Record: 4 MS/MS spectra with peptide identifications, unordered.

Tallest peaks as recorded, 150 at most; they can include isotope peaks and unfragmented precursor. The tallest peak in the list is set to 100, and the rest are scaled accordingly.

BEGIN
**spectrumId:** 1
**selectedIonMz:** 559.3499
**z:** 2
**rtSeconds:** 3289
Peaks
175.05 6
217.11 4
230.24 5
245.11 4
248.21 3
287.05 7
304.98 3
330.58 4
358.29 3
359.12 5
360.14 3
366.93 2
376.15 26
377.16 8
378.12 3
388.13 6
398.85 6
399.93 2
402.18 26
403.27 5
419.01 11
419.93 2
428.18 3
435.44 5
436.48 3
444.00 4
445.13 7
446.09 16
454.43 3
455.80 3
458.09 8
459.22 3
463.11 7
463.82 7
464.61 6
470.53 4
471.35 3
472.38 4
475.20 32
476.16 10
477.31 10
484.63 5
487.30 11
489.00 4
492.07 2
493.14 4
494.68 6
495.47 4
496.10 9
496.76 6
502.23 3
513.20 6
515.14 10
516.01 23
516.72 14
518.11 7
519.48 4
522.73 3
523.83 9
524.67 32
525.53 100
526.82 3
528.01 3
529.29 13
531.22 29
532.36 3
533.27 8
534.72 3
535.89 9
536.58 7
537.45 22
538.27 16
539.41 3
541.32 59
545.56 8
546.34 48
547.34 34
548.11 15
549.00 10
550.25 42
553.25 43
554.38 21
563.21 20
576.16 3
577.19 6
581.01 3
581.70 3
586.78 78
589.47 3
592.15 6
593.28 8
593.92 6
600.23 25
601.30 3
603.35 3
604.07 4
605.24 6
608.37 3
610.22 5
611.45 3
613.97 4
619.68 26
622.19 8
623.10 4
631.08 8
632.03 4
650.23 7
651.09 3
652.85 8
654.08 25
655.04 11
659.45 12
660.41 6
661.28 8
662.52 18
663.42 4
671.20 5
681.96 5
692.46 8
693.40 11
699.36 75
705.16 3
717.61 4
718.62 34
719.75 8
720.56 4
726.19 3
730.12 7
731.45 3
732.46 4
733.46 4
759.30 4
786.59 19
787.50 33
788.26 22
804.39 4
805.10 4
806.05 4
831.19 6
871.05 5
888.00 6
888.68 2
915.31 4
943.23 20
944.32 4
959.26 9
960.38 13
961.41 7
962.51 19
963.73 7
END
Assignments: 175.05 y1, 419.01 y3, 287.05 b1, 388.13 b2, 487.30 b3, 600.23 b4, 699.36 b5, 402.18 y3-NH3, 550.25 precursor-H2O++, 403.27 y3-NH3 isotope, 419.93 y3 isotope, 601.30 b4 isotope
Proposed peptide: (tmt)-GTVIVPFR
How sure: 0.90
Mods: a TMT 6/10/11-plex tag on the N-terminus
Intensity explained: 13%
Organism: Mus musculus

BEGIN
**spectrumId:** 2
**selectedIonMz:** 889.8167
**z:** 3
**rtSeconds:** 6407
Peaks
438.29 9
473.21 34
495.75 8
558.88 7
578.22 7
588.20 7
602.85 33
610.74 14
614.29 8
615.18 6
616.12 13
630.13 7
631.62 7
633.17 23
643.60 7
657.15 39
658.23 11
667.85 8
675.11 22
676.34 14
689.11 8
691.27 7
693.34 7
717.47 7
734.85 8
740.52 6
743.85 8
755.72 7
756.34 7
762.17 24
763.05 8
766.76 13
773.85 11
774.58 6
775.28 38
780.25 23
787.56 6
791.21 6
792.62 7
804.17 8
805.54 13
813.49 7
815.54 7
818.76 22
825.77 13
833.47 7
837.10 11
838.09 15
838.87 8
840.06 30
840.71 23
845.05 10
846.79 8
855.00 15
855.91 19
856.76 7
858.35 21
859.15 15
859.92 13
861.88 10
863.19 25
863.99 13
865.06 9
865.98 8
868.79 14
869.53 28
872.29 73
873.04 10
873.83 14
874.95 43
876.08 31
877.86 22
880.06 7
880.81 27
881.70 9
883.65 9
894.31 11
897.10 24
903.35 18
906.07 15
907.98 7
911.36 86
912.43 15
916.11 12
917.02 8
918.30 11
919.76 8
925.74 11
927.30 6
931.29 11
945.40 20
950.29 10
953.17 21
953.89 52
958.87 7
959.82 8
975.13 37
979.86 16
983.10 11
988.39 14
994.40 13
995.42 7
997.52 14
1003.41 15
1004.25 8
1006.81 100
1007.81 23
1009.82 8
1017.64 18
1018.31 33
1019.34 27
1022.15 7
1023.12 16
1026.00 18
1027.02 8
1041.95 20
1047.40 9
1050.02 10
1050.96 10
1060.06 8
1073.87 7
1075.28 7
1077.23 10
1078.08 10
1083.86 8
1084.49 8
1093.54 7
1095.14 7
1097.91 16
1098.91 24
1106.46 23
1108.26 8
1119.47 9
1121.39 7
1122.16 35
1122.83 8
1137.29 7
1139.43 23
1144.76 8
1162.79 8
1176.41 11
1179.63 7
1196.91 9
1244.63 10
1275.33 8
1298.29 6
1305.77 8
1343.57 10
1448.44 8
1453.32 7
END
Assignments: 473.21 y2, 633.17 y3, 762.17 y4, 988.39 y6, 1119.47 y7, 838.09 y12++, 1162.79 y18++, 897.10 b14++, 953.89 b15++, 1018.31 b16++, 1097.91 b17++, 667.85 b10++ or y9++, 775.28 b12++ or y18+++, 763.05 y4 isotope
Proposed peptide: (tmt)-NVQALTHNQVVDMLIEC(cam)PK(tmt)
How sure: 0.95
Mods: a TMT 6/10/11-plex tag on the N-terminus, carbamidomethylation on C17 and a TMT 6/10/11-plex tag on K19
Intensity explained: 14%
Organism: Mus musculus

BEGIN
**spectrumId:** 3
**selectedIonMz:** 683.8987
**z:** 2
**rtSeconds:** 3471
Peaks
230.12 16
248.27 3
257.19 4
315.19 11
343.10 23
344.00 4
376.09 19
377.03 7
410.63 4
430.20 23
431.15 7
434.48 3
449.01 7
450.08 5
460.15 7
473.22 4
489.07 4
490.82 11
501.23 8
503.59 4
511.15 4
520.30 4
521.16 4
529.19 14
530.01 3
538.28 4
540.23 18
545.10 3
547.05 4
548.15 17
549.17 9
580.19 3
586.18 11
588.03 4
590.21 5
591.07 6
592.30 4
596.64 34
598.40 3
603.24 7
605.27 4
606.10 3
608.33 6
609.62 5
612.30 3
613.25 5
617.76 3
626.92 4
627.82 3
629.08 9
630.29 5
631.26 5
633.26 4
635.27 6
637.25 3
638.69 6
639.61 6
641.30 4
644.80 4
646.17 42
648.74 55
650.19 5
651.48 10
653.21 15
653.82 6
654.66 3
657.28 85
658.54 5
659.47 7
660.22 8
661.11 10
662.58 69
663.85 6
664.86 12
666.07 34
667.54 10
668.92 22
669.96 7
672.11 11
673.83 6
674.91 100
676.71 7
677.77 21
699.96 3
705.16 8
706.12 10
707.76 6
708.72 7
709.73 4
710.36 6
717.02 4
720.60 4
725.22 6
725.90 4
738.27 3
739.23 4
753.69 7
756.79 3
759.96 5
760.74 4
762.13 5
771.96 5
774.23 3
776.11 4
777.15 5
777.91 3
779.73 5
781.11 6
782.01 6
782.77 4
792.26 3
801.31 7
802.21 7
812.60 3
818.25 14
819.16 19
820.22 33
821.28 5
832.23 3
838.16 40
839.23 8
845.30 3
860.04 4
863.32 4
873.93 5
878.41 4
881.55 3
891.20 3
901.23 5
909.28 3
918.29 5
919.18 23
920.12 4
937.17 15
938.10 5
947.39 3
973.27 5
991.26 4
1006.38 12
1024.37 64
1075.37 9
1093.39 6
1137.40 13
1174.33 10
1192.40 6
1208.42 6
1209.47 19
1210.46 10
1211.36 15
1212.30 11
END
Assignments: 838.16 y8, 937.17 y9, 1024.37 y10, 343.10 b1, 430.20 b2, 529.19 b3, 586.18 b4, 657.28 b5, 820.22 b6, 1006.38 b8, 1093.39 b9, 511.15 b3-H2O, 1075.37 b9-H2O, 315.19 a1, 501.23 a3, 674.91 precursor-H2O++, 530.01 b3 isotope, 839.23 y8 isotope, 938.10 y9 isotope
Proposed peptide: (tmt)-LSVGAYVSSVR
How sure: 0.99
Mods: a TMT 6/10/11-plex tag on the N-terminus
Intensity explained: 31%
Organism: Mus musculus

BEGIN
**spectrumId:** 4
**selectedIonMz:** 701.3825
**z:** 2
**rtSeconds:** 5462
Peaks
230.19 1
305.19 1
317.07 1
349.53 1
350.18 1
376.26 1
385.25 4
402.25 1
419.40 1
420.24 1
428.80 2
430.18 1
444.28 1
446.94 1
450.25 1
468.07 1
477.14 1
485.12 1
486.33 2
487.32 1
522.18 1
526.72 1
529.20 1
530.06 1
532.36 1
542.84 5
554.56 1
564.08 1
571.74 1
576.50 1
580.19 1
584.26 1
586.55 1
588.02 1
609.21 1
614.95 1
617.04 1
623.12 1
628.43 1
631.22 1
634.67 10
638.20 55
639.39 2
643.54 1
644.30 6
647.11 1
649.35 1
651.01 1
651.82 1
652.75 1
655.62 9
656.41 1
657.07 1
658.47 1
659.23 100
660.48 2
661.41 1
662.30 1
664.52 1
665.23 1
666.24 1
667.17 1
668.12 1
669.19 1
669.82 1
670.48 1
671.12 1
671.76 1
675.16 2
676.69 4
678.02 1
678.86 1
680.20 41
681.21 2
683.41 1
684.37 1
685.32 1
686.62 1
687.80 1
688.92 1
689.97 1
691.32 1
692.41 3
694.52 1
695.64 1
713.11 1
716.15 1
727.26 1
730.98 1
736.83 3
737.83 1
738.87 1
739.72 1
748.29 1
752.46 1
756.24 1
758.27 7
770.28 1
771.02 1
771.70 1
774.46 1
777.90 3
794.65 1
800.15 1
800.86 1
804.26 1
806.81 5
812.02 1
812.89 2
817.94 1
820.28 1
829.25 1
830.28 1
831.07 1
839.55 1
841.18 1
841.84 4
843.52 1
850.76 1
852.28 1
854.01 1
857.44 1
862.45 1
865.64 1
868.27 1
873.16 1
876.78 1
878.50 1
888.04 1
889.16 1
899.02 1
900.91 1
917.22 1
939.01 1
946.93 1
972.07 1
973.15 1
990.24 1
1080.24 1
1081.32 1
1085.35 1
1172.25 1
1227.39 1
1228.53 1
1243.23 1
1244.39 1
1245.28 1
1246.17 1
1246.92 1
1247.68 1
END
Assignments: 758.27 y6, 644.30 b4, 692.41 precursor-H2O++
Proposed peptide: (tmt)-SLVDSSVYFR
How sure: 0.90
Mods: a TMT 6/10/11-plex tag on the N-terminus
Intensity explained: 5%
Organism: Mus musculus

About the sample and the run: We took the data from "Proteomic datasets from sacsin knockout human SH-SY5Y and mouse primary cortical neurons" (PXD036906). Organism(s): Mus musculus. The digest was prepared with trypsin. Precursors were fragmented using CID. Fragments were measured at unit resolution, so match them within 0.5 m/z.